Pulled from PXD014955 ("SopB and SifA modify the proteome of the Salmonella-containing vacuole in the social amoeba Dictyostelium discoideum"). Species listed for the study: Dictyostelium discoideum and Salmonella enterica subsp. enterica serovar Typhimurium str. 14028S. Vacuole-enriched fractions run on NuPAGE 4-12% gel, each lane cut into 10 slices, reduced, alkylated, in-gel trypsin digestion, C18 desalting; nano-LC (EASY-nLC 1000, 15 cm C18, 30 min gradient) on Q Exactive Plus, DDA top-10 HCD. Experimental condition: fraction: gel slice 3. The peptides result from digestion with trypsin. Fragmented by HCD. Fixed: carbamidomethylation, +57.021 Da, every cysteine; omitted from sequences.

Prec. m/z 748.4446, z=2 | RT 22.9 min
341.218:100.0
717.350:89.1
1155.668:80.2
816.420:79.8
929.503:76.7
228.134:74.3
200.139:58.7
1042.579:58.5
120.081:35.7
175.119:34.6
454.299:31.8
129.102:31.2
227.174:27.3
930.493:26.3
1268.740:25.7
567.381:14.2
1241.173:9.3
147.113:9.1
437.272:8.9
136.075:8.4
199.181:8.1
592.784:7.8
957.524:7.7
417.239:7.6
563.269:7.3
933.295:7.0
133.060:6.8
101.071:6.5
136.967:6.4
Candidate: NLILLLVGNELER [0.99]
Formula: C67H118N18O20
Mass error: -1.6 ppm
Intensity explained: 82%
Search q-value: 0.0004
Protein match: 1-phosphatidylinositol 4-kinase (DDB_G0277537, Q54ZN9)
Organism: Dictyostelium discoideum
Precursor neutral mass: 1494.875 Da
Order not shown by the fragments: N1-L2, G8-E10, L11-E12
Peak annotations: 175.12 -> y1 | 199.18 -> int(LI-CO) | 200.14 -> a2 | 227.17 -> int(LI) | 228.13 -> b2 | 341.22 -> b3 | 417.24 -> y3 | 437.27 -> b4-NH3 | 454.30 -> b4 | 567.38 -> b5 | 717.35 -> y6 | 816.42 -> y7 | 929.50 -> y8 | 1042.58 -> y9 | 1155.67 -> y10 | 1268.74 -> y11